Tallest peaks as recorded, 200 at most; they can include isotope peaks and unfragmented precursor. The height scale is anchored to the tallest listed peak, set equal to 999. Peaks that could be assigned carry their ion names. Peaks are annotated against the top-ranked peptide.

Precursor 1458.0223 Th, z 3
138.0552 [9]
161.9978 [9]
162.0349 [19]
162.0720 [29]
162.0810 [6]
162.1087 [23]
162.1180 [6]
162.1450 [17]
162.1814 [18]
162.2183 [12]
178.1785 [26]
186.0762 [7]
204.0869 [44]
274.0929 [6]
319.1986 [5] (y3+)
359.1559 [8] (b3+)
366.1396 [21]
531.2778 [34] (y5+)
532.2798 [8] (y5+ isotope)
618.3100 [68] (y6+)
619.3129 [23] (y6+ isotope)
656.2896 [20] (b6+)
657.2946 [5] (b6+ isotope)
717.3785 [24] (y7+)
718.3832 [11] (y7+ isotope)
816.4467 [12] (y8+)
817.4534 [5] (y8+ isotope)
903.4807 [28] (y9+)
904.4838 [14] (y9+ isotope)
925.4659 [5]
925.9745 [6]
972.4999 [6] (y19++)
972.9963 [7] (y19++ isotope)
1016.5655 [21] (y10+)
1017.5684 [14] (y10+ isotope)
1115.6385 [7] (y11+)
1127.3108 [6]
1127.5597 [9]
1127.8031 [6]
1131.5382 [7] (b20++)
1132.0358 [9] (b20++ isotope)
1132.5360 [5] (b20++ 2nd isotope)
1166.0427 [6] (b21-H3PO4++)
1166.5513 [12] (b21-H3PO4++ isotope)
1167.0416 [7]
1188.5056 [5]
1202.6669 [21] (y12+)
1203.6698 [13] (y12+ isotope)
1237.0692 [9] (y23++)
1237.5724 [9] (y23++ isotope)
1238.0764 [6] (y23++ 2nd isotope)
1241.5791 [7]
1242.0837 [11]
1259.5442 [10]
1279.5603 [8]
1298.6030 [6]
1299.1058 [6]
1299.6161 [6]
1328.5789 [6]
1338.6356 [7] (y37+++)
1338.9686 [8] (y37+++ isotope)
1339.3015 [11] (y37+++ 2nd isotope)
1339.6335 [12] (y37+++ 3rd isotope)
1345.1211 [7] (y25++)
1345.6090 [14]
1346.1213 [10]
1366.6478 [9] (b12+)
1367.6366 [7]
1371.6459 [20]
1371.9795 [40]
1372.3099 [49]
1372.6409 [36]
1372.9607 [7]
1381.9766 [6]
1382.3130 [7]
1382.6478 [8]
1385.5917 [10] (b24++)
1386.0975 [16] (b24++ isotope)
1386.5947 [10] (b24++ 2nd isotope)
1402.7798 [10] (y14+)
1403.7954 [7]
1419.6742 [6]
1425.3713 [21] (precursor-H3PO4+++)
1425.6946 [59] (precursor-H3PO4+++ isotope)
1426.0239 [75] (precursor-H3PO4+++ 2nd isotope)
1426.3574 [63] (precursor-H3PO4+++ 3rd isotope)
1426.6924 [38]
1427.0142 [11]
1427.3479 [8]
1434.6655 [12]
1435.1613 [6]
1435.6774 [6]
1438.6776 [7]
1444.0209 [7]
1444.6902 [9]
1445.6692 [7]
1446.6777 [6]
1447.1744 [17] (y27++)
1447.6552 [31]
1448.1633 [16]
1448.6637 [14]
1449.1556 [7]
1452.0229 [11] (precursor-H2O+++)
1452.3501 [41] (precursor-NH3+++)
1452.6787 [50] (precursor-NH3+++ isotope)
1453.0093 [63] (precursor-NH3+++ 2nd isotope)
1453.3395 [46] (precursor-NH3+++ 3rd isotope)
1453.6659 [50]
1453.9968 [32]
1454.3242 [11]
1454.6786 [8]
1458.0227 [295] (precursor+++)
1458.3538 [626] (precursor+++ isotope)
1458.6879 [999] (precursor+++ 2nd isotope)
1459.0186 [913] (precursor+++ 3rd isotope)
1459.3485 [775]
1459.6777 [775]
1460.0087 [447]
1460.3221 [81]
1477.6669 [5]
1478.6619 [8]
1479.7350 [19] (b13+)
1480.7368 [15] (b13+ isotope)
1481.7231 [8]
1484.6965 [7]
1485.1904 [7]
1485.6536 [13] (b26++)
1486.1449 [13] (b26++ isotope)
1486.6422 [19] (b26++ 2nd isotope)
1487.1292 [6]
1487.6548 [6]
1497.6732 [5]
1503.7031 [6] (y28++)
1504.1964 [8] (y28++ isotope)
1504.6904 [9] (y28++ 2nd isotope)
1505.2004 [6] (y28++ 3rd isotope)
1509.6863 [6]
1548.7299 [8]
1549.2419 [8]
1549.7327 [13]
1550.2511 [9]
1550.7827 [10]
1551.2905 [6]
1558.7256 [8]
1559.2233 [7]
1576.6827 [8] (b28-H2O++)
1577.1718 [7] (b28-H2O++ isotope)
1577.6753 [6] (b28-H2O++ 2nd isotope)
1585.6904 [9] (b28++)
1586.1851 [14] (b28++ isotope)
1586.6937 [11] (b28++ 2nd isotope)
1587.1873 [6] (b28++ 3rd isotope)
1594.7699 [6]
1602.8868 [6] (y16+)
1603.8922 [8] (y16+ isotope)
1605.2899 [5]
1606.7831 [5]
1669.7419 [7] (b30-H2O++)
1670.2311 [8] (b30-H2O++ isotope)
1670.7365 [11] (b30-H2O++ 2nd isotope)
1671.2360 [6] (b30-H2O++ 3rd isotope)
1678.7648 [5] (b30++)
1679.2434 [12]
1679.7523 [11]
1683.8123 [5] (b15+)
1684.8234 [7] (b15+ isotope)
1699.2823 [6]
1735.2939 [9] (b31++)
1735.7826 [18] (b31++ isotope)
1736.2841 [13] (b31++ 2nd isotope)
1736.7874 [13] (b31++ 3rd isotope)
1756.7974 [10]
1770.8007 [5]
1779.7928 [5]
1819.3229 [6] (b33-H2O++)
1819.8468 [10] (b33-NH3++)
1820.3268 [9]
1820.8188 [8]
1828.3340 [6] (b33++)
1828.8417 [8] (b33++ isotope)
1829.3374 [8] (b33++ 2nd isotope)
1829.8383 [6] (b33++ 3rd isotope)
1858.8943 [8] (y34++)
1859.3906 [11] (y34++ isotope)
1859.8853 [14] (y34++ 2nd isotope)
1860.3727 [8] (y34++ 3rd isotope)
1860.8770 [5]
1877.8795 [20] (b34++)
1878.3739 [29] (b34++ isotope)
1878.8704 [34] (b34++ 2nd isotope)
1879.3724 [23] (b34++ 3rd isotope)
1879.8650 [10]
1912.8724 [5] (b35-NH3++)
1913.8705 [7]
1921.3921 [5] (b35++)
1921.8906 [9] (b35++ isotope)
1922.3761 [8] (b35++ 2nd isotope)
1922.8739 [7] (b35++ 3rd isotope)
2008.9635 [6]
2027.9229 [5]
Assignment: TQEPAEPQKDELLGFTDQSFS[Phospho]PEDAESLSVLSVVSPDTAK (80%); or TQEPAEPQKDELLGFTDQS[Phospho]FSPEDAESLSVLSVVSPDTAK (10%)
Protein: Microtubule-associated protein 1A (Map1a, Q9QYR6)
Residues: 1113-1152
Taxon: Mus musculus

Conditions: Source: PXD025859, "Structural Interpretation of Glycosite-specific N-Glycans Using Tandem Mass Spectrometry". The sample: organism: Mus musculus; material: brain; treatment: untreated; extract: MAX glycopeptide enrichment. Digestion of the proteins employed trypsin. MS/MS on Orbitrap Fusion Lumos, fragmentation by HCD.